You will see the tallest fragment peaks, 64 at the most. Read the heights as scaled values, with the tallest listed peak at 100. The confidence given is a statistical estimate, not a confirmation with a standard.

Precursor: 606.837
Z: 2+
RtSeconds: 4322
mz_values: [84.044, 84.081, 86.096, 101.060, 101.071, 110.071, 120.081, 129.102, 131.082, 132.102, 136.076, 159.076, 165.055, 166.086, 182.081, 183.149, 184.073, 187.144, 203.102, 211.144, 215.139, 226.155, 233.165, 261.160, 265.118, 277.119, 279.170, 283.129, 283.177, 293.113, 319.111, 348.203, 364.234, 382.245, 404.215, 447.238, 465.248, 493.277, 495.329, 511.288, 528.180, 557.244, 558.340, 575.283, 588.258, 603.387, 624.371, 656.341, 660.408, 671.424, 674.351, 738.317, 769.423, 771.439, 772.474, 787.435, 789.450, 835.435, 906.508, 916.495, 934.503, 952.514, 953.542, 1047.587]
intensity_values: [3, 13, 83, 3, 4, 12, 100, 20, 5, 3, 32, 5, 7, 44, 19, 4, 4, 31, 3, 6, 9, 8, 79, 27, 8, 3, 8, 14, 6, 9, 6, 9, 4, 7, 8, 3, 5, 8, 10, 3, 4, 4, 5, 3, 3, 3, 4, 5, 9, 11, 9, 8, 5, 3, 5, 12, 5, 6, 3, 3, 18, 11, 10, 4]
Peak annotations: y1 +F (166.09) | y2 +I (279.17) | y5 +PKV (603.39) | y6 +G (660.41) | y7 +E (789.45) | y8 +Y (952.51) | b2 +FL (261.16) | b7 (835.44) | b8 +V (934.50) | b9 +I (1047.59) | y7-H2O (771.44) | b8-H2O (916.50) | a2 (233.17) | a8 (906.51) | PK internal (226.16) | YE-CO internal (265.12) | GPK internal (283.18) | YE internal (293.11) | GPKV internal (382.25) | imm. E-H2O (84.04) | imm. K-NH3 (84.08) | imm. L/I (86.10) | imm. F (120.08) | imm. Y (136.08)
Candidates, best first: {"FLYEGPKVIF": "secure"}
PTMs: none
Intensity explained: 62%
Bond coverage: 7 of 9
Source protein: TBC1 domain family member 2B (TBC1D2B, Q9UPU7)
Location: 852-861
Order not shown by the fragments: F1-L2, P6-K7

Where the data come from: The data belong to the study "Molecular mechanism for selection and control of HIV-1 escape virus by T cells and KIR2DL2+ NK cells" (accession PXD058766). The study's record names Homo sapiens and Human immunodeficiency virus 1. Sample conditions: strain: CD4.221-C*12:02; material: B lymphoblastoid cells; treatment: HIV-1 NL4-3 PolV472A infection; genotype: virus Pol V472A mutant; time: 3 days post infection; extract: HLA class I peptides (W6/32 immunoprecipitation); fraction: even fraction pool. Measurement was carried out with no protease digestion. The mass spectrometer was Q Exactive HF.